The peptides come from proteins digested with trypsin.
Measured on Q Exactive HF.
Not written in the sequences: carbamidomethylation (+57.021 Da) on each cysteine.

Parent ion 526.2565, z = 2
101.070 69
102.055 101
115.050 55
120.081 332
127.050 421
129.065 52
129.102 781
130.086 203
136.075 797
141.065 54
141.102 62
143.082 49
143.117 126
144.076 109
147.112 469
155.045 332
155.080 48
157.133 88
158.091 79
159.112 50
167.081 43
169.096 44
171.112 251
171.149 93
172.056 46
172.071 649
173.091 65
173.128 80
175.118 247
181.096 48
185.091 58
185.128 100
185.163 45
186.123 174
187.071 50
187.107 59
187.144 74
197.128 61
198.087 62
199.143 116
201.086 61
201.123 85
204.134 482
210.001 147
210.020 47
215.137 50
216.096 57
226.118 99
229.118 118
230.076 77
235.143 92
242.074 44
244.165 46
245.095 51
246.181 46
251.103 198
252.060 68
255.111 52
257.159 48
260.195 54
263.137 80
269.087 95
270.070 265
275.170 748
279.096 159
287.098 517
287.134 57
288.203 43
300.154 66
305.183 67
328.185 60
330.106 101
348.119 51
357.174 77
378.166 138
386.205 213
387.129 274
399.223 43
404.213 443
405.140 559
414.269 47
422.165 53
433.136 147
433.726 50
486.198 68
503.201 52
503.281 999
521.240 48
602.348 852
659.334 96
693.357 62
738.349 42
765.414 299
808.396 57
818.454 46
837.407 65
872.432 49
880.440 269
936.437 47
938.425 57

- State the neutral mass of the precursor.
  Evaluating 2 × (m/z − 1.00728) gives 1050.498 Da.

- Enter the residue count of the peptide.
  Peptide length = 10 residues.

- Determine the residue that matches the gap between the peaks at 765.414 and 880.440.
  Here the gap is 115.026, a match for aspartate (D) with its residue mass of 115.027.

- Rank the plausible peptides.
  GNDYVVEAGK (99%)

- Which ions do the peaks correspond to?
  m/z 101.070: internal-AG-CO
m/z 102.055: immonium E
m/z 129.065: internal-AG
m/z 129.102: y(1)-H2O
m/z 130.086: y(1)-NH3
m/z 136.075: immonium Y
m/z 144.076: a(2)
m/z 147.112: y(1)
m/z 155.045: b(2)-NH3
m/z 171.149: internal-VV-CO
m/z 172.071: b(2)
m/z 173.091: internal-EA-CO
m/z 186.123: y(2)-H2O
m/z 187.107: y(2)-NH3
m/z 199.143: internal-VV
m/z 201.086: internal-EA
m/z 201.123: internal-VE-CO
m/z 204.134: y(2)
m/z 229.118: internal-VE
m/z 230.076: internal-ND
m/z 235.143: internal-YV-CO
m/z 251.103: internal-DY-CO
m/z 257.159: y(3)-H2O
m/z 263.137: internal-YV
m/z 269.087: b(3)-H2O
m/z 270.070: b(3)-NH3
m/z 275.170: y(3)
m/z 279.096: internal-DY
m/z 287.098: b(3)
m/z 300.154: internal-VEA
m/z 328.185: internal-VVE
m/z 357.174: internal-VEAG
m/z 378.166: internal-DYV
m/z 386.205: y(4)-H2O
m/z 399.223: internal-VVEA
m/z 404.213: y(4)
m/z 433.136: b(4)-NH3
m/z 503.281: y(5)
m/z 602.348: y(6)
m/z 765.414: y(7)
m/z 880.440: y(8)